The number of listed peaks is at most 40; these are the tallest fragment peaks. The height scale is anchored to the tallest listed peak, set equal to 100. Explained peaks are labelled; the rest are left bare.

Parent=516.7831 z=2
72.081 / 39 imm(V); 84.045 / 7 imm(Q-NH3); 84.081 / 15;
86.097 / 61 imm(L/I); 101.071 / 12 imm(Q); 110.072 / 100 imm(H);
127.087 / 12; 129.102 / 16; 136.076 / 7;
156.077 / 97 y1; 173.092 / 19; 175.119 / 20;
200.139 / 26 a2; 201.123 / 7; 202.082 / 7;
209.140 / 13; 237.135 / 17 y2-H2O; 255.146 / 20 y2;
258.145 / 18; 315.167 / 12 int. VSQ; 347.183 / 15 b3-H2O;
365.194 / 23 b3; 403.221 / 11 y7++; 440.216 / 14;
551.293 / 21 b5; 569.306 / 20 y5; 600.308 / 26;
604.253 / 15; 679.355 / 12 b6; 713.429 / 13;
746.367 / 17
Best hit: NLHVSQVVH, 0.99
PTMs: none
Theoretical neutral mass: 1031.5512 Da
Explained intensity: 69%
Cleavage: one end was not made by the enzyme
Residues whose order the peaks leave open: N1-L2

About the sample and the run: Sampled organism(s): Rattus norvegicus. The sample: method: nanoLC-MS/MS, data-dependent acquisition, label-free. The proteins underwent trypsin digestion.